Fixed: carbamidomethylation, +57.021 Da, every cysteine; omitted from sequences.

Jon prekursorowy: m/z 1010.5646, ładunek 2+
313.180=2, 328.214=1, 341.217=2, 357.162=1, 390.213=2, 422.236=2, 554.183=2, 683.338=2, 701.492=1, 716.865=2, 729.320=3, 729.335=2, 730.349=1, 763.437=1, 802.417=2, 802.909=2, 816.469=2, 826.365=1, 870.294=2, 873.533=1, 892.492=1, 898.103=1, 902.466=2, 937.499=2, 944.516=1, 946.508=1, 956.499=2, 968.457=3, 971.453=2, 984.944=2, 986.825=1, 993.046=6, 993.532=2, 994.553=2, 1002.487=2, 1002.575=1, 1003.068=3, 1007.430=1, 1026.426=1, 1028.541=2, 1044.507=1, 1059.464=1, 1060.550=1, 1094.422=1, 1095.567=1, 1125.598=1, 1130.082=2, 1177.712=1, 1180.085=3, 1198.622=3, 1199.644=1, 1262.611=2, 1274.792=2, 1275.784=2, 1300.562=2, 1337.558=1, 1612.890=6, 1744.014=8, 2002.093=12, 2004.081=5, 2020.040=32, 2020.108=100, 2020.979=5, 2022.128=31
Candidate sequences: {"EFLQNNPSEFILLSIKK": "very likely"}
Modified residues: none
Formula: C94H150N22O27
Bonds covered: 6 of 16
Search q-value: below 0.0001
Observed mass: 2019.115 Da
Peak identities: 701.492 [y6], 729.320 [b6-NH3], 826.365 [b7-NH3], 937.499 [b16++], 1059.464 [b9], 1177.712 [y10], 1274.792 [y11], 1612.890 [y14-H2O], 1744.014 [y15], 2020.108 [p]

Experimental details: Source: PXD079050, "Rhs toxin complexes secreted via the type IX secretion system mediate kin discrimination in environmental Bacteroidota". The sample was obtained from Chryseobacterium nematophagum. The sample: material: culture supernatant (secreted proteins); genotype: wild type; time: overnight culture; extract: TCA precipitation. The digest was prepared with trypsin. Acquired on timsTOF HT.